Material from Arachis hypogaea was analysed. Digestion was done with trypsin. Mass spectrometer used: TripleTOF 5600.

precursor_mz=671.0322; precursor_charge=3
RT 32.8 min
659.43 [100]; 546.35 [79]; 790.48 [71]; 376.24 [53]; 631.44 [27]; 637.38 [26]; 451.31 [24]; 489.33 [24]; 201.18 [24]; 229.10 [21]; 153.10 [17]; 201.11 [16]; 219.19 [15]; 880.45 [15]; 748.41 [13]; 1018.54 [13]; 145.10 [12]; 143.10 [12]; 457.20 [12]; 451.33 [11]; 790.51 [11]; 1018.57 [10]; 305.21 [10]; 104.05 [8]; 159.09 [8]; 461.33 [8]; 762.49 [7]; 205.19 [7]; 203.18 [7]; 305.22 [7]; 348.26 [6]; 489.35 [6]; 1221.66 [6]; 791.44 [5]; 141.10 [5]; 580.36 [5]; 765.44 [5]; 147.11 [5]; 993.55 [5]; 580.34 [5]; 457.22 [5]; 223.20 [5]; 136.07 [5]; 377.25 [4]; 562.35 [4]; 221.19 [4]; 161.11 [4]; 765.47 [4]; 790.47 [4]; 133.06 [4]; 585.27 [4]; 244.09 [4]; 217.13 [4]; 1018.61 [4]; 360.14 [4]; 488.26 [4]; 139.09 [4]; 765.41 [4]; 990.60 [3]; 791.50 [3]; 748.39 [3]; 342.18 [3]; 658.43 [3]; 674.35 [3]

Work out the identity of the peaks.
- y_1+ +K[+304.2054], 451.31
- y_2+ +E, 580.36
- y_3+ +G, 637.38
- y_4+ +Q, 765.44
- y_5+ +D, 880.45
- y_6+ +I, 993.55
- y_8+ +PM, 1221.66
- b_1+ +[+304.2054]-A, 376.24
- b_2+ +I, 489.33
- b_3+ +G, 546.35
- b_4+ +L, 659.43
- b_5+ +M, 790.48
- b_7+ +PM, 1018.57
- y_2-H2O+, 562.35
- y_4-NH3+, 748.41
- a_1+, 348.26
- a_2+, 461.33
- a_4+, 631.44
- int MP-CO, 201.11
- int MP, 229.10
- int DQ, 244.09
- int LMP, 342.18
- int MPM, 360.14
- imm(M), 104.05

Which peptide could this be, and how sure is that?
[+304.2054]-AIGLMPMIDQGEK[+304.2054]
Confidence: 99%

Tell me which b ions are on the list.
b1, b2, b3, b4, b5 and b7.

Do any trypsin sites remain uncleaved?
None.

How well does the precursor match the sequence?
Compared with the calculated m/z (671.0441), the error amounts to -17.7 ppm.

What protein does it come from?
inorganic diphosphatase (Ahy_B06g082007, A0A444YMT7), residues 197 to 209 (not unique: other genes encoding it, 11).